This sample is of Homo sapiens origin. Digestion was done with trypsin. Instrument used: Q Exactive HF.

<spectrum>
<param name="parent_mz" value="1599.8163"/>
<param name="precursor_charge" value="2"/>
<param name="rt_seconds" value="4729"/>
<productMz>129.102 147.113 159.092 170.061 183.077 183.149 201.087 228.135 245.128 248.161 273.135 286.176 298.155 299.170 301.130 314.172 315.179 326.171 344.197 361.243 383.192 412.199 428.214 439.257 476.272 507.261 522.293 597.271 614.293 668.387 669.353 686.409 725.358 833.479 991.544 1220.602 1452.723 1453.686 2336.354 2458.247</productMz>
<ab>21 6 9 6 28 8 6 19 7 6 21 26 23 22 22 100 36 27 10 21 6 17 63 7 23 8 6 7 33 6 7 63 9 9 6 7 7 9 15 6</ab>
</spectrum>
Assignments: 147.113 = y1 | 248.161 = y2 | 361.243 = y3 | 476.272 = y4 | 686.409 = y6 | 833.479 = y7 | 991.544 = y9 | 1452.723 = y13 | 201.087 = b2 | 314.172 = b3 | 428.214 = b4 | 614.293 = b5 | 129.102 = y1-H2O | 1220.602 = y23-NH3++ | 183.077 = b2-H2O | 597.271 = b5-NH3 | 725.358 = b6-NH3 | 286.176 = a3 | 228.135 = internal LN | 245.128 = internal PF | 273.135 = internal NW-CO | 299.170 = internal ALN | 301.130 = internal NW | 315.179 = internal WK | 326.171 = internal PID | 344.197 = internal PFV | 439.257 = internal PIDL | 507.261 = internal PFVY | 159.092 = immonium W
Top hit: [+42.0106]-SALNWKPFVYGGLASITAEC[+57.0215]GTFPIDLTK, 90%
Modifications: acetylation on the N-terminus and carbamidomethylation on C20
Intensity explained: 85%
Bonds covered: 12 of 28
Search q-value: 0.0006
Species: Homo sapiens
Measured neutral mass: 3197.618 Da
Order taken from the database: S1-A2, K6-I16, T17-C20, G21-T22, P24-I25